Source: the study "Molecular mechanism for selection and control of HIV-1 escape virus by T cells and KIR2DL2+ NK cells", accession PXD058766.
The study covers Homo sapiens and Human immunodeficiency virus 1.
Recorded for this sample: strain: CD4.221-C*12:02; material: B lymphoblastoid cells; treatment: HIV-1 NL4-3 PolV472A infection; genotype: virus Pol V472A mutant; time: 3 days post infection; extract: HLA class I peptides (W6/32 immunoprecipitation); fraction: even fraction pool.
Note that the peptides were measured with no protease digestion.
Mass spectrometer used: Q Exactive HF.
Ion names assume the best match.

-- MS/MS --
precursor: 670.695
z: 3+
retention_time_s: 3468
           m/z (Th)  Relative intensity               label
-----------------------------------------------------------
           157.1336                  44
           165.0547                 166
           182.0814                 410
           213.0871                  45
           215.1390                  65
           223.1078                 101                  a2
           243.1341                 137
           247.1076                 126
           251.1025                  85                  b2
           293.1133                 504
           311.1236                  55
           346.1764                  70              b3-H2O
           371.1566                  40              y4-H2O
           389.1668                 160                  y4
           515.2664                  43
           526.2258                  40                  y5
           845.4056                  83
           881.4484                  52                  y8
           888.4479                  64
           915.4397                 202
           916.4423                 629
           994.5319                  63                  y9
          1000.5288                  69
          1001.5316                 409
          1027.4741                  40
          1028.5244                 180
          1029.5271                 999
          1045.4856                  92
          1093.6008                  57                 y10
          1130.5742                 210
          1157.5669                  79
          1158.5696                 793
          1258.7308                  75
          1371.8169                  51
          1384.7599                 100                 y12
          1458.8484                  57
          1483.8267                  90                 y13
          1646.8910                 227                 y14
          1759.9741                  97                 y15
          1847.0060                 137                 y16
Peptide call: YSIYVYKVLKQVHPDTG [99%]
Elemental formula: C95H144N22O26 | Monoisotopic mass: 2009.0622 Da | Matched intensity: 19% | Observed mass: 2009.063 Da | Order not shown by the fragments: Y6-K7, K10-V12, P14-G17